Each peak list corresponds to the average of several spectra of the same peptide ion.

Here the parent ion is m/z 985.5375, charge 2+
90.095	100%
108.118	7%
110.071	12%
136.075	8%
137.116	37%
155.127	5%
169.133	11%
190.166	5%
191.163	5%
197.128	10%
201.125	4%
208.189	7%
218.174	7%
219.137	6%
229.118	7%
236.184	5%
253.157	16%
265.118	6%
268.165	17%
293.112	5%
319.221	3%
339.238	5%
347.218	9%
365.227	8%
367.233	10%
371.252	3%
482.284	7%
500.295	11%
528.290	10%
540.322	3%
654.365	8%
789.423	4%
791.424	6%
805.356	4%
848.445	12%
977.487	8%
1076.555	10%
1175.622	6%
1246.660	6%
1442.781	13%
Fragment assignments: 155.127: y1 +K(+8); 540.322: y5; 654.365: y6 +N; 791.424: y7 +H; 848.445: y8 +G; 977.487: y9 +E; 1076.555: y10 +V; 1175.622: y11 +V; 1246.660: y12 +A; 1442.781: y14 +PV; 236.184: b2 +K(+8)V; 365.227: b3 +E; 528.290: b4 +Y; 137.116: y1-H2O; 218.174: b2-H2O; 347.218: b3-H2O; 208.189: a2; 500.295: a4; 268.165: int PVA; 367.233: int PVAV; 110.071: H immonium; 136.075: Y immonium
First choice: K(+8)VEYPVAVVEGHNNATVK(+8) (99%)
Mods: a heavy SILAC label on K1 and a heavy SILAC label on K18
From protein: Molybdate-binding protein ModA (modA, P37329)
Position in protein: 217-234

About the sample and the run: Taxon: Escherichia coli. Dissociation method: HCD.